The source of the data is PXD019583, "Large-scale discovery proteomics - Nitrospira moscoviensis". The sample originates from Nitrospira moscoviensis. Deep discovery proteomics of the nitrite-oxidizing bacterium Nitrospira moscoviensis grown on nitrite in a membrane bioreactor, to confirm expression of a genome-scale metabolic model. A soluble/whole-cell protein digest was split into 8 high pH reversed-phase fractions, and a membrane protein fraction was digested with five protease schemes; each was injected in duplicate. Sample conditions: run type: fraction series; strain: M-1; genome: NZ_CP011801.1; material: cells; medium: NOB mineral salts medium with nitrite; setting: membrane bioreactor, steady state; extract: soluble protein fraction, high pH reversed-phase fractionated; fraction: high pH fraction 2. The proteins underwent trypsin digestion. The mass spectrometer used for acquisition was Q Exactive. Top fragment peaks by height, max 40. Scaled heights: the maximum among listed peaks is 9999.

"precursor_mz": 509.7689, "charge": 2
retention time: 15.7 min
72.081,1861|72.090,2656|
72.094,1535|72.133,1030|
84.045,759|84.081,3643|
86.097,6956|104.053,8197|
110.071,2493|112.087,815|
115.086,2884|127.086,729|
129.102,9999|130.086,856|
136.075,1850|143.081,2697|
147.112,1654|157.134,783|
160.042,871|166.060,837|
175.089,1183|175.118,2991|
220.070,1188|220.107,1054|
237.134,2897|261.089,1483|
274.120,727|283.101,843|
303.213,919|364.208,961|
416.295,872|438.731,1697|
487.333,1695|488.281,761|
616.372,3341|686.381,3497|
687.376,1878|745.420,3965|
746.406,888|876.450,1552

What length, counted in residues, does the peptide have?
The peptide is 9 residues long.

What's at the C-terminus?
Lysine, K.

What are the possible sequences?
{"AAMEEALRK": "confident, 99%"}

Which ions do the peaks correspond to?
- 84.045: immonium E-H2O
- 84.081: immonium K-NH3
- 86.097: immonium L/I
- 104.053: immonium M
- 112.087: immonium R-NH3
- 115.086: a2
- 129.102: y1-H2O
- 130.086: y1-NH3
- 143.081: b2
- 147.112: y1
- 261.089: internal ME
- 274.120: b3
- 303.213: y2
- 364.208: y6-H2O 2+
- 416.295: y3
- 438.731: y7 2+
- 487.333: y4
- 616.372: y5
- 745.420: y6
- 876.450: y7

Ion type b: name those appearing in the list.
b2 and b3.